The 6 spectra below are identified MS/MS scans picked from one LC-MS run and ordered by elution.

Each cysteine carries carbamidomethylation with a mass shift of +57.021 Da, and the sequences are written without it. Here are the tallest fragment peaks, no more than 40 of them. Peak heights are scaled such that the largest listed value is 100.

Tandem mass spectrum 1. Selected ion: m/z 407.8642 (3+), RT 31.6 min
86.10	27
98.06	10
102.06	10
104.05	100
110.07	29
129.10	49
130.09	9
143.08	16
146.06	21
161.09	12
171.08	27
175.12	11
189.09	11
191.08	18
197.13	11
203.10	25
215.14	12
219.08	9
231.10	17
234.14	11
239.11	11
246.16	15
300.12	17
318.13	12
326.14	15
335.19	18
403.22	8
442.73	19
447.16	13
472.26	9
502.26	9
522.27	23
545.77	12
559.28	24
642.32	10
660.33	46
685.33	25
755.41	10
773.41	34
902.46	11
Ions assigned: y2 234.14, y3 335.19, y4 472.26, y5 559.28, y6 660.33, y7 773.41, y8 902.46, y9++ 502.26, y10++ 545.77, b2 219.08, y1-H2O 129.10, y1-NH3 130.09, y6-H2O 642.32, y7-H2O 755.41, y8-H2O++ 442.73, a2 191.08, ST-CO internal 161.09, ST-H2O internal 171.08, ST internal 189.09, IT-H2O internal 197.13, TE-CO internal 203.10, IT internal 215.14, TE internal 231.10, HT internal 239.11, STE-H2O internal 300.12, STE internal 318.13, TSH internal 326.14, imm(L/I) 86.10, imm(E) 102.06, imm(M) 104.05, imm(H) 110.07
Candidates, best first: {"MSTEITSHTSK": "very strong"}
Modifications: none | Explained intensity: 82% | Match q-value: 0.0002 | From protein: Uncharacterized protein (C3747_146g35, A0A2V2W7M5) | Protein positions: 449-459 | Observed mass: 1220.571 Da

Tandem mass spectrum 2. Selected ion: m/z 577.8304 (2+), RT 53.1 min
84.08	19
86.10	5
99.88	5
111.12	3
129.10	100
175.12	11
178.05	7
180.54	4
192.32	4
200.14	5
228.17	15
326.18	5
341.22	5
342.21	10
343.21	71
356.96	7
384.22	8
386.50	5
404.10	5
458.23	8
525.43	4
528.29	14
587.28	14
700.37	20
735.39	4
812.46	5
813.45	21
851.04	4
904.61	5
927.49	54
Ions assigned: y1 175.12, y3 343.21, y4 458.23, y5 587.28, y6 700.37, y7 813.45, y8 927.49, y9++ 528.29, b2 228.17, b3 342.21, y3-NH3 326.18, NLI internal 341.22, imm(K-NH3) 84.08, imm(L/I) 86.10
Candidates, best first: {"VKNLIEDPAR": "very strong"}
Modifications: none | Explained intensity: 61% | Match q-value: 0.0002 | Observed mass: 1153.646 Da

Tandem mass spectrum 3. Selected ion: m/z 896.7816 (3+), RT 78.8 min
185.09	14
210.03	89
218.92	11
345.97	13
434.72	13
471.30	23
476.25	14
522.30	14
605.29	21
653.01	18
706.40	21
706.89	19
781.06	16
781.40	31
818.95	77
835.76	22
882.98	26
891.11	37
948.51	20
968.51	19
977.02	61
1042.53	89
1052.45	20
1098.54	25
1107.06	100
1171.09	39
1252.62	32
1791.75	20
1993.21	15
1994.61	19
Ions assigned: y4 471.30, y12++ 706.40, y14++ 818.95, y15++ 882.98, y16++ 948.51, y17++ 977.02, y18++ 1042.53, y19++ 1107.06, y20++ 1171.09, y20+++ 781.06, y21++ 1252.62, b2 185.09, b4 476.25, b5 605.29, b9 1052.45, y17-NH3++ 968.51, y19-NH3++ 1098.54, precursor-NH3+++ 891.11, y20+++ isotope 781.40
Candidates, best first: {"SPYKEMGMQPQPNLAPRYEARPK": "strong"}
Modifications: none | Explained intensity: 73% | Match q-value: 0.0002 | Observed mass: 2687.323 Da

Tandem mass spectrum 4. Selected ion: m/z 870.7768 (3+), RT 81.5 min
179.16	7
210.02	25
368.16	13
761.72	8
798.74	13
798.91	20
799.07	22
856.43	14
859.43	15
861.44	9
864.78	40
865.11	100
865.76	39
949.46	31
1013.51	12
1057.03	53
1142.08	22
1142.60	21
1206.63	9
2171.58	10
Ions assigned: y13++ 798.91, y14++ 856.43, y15++ 949.46, y16++ 1013.51, y17++ 1057.03, y19++ 1142.08, y19+++ 761.72, b4-NH3 368.16, precursor-H2O+++ 864.78, precursor-NH3+++ 865.11
Candidates, best first: {"QAQGISKWDQSQSHRPLPYVER": "strong"}
Modifications: none | Explained intensity: 65% | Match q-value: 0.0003 | Observed mass: 2609.309 Da

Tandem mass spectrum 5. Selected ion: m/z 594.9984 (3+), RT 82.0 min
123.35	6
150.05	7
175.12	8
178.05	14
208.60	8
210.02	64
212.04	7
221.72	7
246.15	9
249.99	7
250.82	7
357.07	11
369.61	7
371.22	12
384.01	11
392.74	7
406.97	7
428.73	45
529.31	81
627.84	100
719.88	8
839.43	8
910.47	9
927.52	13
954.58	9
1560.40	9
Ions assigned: y1 175.12, y2 246.15, y5 529.31, b6++ 371.22, b7++ 428.73, b11++ 627.84, b13++ 719.88, b7-NH3 839.43, b8-NH3 910.47
Candidates, best first: {"RSIRVEDAIVDPSVAR": "strong"}
Modifications: none | Explained intensity: 58% | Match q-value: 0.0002 | Observed mass: 1781.973 Da

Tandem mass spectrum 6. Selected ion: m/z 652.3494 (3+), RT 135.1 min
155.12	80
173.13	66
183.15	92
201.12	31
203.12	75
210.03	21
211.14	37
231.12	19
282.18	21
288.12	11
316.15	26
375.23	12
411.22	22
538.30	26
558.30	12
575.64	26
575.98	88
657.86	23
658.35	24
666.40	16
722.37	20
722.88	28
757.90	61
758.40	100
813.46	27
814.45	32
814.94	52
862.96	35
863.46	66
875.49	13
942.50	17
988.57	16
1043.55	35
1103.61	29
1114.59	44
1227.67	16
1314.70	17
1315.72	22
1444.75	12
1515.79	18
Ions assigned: y3 375.23, y4 538.30, y5 666.40, y6 813.46, y7 942.50, y8 1043.55, y9 1114.59, y10 1227.67, y11 1314.70, y11++ 657.86, y12++ 722.37, y13++ 757.90, y14++ 814.45, y15++ 862.96, y15+++ 575.64, b2 231.12, a2 203.12, PLA internal 282.18, AES internal 288.12, PLAE internal 411.22, y11++ isotope 658.35, y12++ isotope 722.88, y13++ isotope 758.40, y15++ isotope 863.46
Candidates, best first: {"VMPLAESLATEFKYISR": "very strong"}
Modifications: none | Explained intensity: 56% | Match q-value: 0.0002 | Observed mass: 1954.026 Da

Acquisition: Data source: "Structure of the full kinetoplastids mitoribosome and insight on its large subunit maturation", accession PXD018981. Species listed for the study: Leishmania tarentolae and Trypanosoma cruzi cruzi. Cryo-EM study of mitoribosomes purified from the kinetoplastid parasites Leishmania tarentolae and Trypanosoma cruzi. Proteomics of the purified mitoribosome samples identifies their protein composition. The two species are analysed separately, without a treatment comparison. Protease used: trypsin. The mass spectrometer used for acquisition was Q Exactive.